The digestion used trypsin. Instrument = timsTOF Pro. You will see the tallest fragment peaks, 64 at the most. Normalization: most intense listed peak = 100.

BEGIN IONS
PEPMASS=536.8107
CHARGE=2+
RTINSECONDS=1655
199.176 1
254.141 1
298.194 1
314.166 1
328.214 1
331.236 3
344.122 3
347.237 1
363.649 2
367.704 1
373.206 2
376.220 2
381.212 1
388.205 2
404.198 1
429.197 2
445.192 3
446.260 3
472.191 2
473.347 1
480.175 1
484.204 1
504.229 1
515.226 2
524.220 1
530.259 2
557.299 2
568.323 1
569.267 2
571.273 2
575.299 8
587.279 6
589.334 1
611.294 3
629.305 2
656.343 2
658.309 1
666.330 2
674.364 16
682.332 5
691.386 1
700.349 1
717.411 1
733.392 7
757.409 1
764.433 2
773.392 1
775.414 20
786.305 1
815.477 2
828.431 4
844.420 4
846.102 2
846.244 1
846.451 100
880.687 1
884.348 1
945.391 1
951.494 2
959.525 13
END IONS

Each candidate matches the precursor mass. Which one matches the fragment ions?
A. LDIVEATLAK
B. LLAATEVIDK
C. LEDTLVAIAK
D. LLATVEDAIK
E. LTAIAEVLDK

LLATVEDAIK, choice D. How many b and y ions match? 2 for A, 3 for B, 2 for C, 7 for D and 2 for E.

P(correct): 99%
Fragment matches: {"y8": 846.451, "y7": 775.414, "y6": 674.364, "y9": 959.525, "y5": 575.299, "y8-H2O": 828.431, "y4": 446.260, "y3": 331.236, "internal TVED": 445.192, "y5-H2O": 557.299, "internal EDAI": 429.197, "y7^2": 388.205, "y7-H2O": 757.409, "a2": 199.176}